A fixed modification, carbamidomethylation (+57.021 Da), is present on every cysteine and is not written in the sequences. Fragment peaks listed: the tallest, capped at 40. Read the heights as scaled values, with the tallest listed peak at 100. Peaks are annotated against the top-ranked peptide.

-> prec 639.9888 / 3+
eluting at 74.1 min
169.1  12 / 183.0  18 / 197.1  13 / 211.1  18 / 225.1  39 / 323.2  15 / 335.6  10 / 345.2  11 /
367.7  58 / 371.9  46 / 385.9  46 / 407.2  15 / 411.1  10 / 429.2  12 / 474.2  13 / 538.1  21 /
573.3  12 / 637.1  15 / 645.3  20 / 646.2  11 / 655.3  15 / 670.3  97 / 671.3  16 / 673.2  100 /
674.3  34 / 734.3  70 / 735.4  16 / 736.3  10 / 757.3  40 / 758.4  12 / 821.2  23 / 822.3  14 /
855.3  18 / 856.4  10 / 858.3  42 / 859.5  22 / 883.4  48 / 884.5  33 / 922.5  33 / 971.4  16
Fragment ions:
| m/z | ion |
|---|---|
| 197.1 | a(2) |
| 225.1 | b(2) |
| 367.7 | y(6)^2+ |
| 371.9 | b(3) |
| 385.9 | b(7)^2+ |
| 411.1 | b(4)-H2O or y(7)^2+ |
| 429.2 | b(4) |
| 538.1 | y(4) |
| 637.1 | y(5) |
| 645.3 | a(6) |
| 655.3 | b(6)-H2O |
| 673.2 | b(6) |
| 674.3 | b(6) M+1 |
| 734.3 | y(6) |
| 735.4 | y(6) M+1 |
| 821.2 | y(7) |
| 822.3 | y(7) M+1 |
| 883.4 | b(8) |
| 884.5 | b(8) M+1 |
| 922.5 | y(8) |
Best hit: SHFGPFPLLTSPVEM[Oxidation]SR
Est. probability: 0.99
Modifications: oxidation on M15
Chemical formula: C87H132N22O25S
Monoisotopic mass: 1916.9455 Da
Explained intensity: 62%
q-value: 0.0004
Measured neutral mass: 1916.945 Da

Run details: Source species: Arabidopsis thaliana. Digestion: trypsin. Acquisition details: instrument Orbitrap Fusion, fragmentation HCD. Fragment m/z values are accurate only to about 0.5.